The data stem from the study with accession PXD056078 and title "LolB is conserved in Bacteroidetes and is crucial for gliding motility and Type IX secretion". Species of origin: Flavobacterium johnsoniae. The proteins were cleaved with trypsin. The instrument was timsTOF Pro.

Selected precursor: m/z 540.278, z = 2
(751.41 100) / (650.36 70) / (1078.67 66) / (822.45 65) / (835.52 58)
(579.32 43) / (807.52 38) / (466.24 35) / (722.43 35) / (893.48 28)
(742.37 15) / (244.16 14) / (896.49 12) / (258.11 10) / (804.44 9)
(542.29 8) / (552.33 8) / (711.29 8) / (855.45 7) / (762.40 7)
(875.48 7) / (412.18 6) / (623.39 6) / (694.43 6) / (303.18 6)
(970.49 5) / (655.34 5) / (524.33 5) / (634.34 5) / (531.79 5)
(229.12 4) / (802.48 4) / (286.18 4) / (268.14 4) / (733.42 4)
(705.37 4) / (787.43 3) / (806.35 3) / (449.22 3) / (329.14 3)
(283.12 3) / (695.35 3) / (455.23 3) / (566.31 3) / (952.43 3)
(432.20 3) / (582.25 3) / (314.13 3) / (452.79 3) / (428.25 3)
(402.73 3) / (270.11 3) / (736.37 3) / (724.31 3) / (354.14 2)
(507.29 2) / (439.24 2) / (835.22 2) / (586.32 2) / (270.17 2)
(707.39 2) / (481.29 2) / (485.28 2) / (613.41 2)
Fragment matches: 303.18 y(3)+ +GAR, 466.24 y(4)+ +Y, 579.32 y(5)+ +I, 650.36 y(6)+ +A, 751.41 y(7)+ +T, 822.45 y(8)+ +A, 893.48 y(9)+ +A, 258.11 b(3)+ +DAA, 329.14 b(4)+ +A, 449.22 y(4)-NH3+, 804.44 y(8)-H2O+, 402.73 y(8)-H2O++, 875.48 y(9)-H2O+, 412.18 b(5)-H2O+
Peptide call: DAAATAIYGAR 99%
Modifications: none
Formula: C46H74N14O16
Monoisotopic mass: 1078.5407 Da
Matched intensity: 49%
Backbone bonds with an ion: 7 of 10
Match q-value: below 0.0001
Probably co-isolated: IRPNAVALPK, 2+, precursor 539.84. Ions: 244.16 y(2)+, 481.29 b(4)+, 552.33 b(5)+, 722.43 b(7)+, 835.52 b(8)+